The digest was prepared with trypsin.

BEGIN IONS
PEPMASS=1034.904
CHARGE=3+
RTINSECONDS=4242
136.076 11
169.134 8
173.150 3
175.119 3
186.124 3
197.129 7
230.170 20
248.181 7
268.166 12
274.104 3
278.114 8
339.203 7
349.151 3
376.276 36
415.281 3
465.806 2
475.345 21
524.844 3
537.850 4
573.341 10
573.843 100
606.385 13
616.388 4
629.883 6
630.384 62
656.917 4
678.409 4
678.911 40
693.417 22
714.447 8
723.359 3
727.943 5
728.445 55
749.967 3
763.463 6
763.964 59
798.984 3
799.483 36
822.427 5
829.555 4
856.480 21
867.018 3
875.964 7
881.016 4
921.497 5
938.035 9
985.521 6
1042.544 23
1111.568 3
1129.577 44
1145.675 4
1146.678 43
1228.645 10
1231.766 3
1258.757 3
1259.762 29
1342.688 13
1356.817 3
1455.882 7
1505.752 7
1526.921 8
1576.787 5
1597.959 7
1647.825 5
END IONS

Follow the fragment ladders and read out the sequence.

The uncharged mass of the precursor at m/z 1034.904 (3+) is 3101.690 Da.

Beginning at water plus a proton (19.018), read the y ions from the C-terminus:
y1 376.276: +357.258 = K(+229.16)
y2 475.345: +99.069 = V
y3 606.385: +131.040 = M
y4 693.417: +87.032 = S
y5 856.480: +163.063 = Y
y6 985.521: +129.041 = E
y7 1042.544: +57.023 = G
y8 1129.577: +87.033 = S
y9 1228.645: +99.068 = V
y10 1342.688: +114.043 = N
y11 1505.752: +163.064 = Y
y12 1576.787: +71.035 = A
y13 1647.825: +71.038 = A
Interval from the last y ion to the full peptide (MH+): 1454.87 = an unassigned stretch

b ladder, read from the N-terminal end, beginning with a proton (1.007):
b? 829.555: +828.548 = an unassigned stretch
b? 1146.678: +317.123 = a gap that fits M + W (order open)
b? 1259.762: +113.084 = L/I
b? 1356.817: +97.055 = P
b? 1455.882: +99.065 = V
b? 1526.921: +71.039 = A
b? 1597.959: +71.038 = A

Together the steps give [828.548 Da][317.123 Da]LPVAAYNVSGEYSMVK(tmt), with each open stretch written as its mass. Leu and Ile weigh the same, so both are written L.

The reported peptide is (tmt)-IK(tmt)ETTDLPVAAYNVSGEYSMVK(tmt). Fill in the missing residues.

(tmt)-IK(tmt)E weighs 828.547, for the gap of 828.548.
TTD weighs 317.122, for the gap of 317.123.
Its calculated mass is 3101.693 Da, and the precursor gives 3101.690.

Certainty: 99%
Annotation: {"136.076": "immonium Y", "169.134": "PV-28 internal", "197.129": "PV internal", "230.170": "tag ion", "268.166": "PVA internal", "274.104": "SGE internal", "278.114": "YN internal", "339.203": "PVAA internal", "349.151": "AYN internal", "376.276": "y1", "415.281": "b3^2", "465.806": "b4^2", "475.345": "y2", "573.843": "b6^2", "606.385": "y3", "630.384": "b7^2", "678.911": "b8^2", "693.417": "y4", "728.445": "b9^2", "763.964": "b10^2", "799.483": "b11^2", "829.555": "b3", "856.480": "y5", "881.016": "b12^2", "938.035": "b13^2", "985.521": "y6", "1042.544": "y7", "1111.568": "y8-18", "1129.577": "y8", "1146.678": "b6", "1228.645": "y9", "1231.766": "a7", "1259.762": "b7", "1342.688": "y10", "1356.817": "b8", "1455.882": "b9", "1505.752": "y11", "1526.921": "b10", "1576.787": "y12", "1597.959": "b11", "1647.825": "y13"}